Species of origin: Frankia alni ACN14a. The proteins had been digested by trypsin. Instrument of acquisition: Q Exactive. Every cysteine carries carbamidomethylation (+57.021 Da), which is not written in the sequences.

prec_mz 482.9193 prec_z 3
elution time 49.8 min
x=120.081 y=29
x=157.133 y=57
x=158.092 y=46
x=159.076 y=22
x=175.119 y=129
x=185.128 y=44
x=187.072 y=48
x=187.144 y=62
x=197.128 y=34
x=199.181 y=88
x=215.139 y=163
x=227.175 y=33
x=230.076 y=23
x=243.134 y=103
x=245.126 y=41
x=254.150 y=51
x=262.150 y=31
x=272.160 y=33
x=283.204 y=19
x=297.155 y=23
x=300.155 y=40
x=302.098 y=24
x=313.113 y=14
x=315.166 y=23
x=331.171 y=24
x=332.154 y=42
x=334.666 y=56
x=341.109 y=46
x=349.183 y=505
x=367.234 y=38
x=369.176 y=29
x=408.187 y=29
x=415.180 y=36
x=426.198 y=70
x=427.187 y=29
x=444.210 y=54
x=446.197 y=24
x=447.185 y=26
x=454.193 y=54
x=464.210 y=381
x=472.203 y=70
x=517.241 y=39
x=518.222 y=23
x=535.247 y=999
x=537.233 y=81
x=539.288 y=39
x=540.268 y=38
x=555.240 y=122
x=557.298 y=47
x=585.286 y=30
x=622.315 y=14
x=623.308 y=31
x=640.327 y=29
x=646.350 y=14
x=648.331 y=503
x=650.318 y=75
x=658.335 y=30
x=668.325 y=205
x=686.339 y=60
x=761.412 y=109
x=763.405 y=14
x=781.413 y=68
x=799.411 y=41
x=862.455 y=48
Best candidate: LEGDGLTLIADSSR
Reliability: very strong
Modifications: none | Backbone bonds with an ion: 12 of 13 | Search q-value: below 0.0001 | Source protein: Nitroreductase domain-containing protein (FRAAL1586, Q0RQD4) | Residues: 21-34 | Order not shown by the fragments: L1-E2
Fragment matches: {"y1": 175.119, "y2": 262.150, "y3": 349.183, "y4": 464.210, "y5": 535.247, "y6": 648.331, "y7": 761.412, "y8": 862.455, "b2": 243.134, "b3": 300.155, "b4": 415.180, "b5": 472.203, "b6": 585.286, "b7": 686.339, "b8": 799.411, "y1-NH3": 158.092, "y2-NH3": 245.126, "y3-H2O": 331.171, "y3-NH3": 332.154, "y4-H2O": 446.197, "y4-NH3": 447.185, "y5-H2O": 517.241, "y5-NH3": 518.222, "b5-H2O": 454.193, "b7-H2O": 668.325, "b8-H2O": 781.413, "a2": 215.139, "a3": 272.160, "a5": 444.210, "IA-CO internal": 157.133, "EG-CO internal": 159.076, "IA internal": 185.128, "EG internal": 187.072, "LI-CO internal": 199.181, "LI internal": 227.175, "GDG internal": 230.076, "EGD internal": 302.098}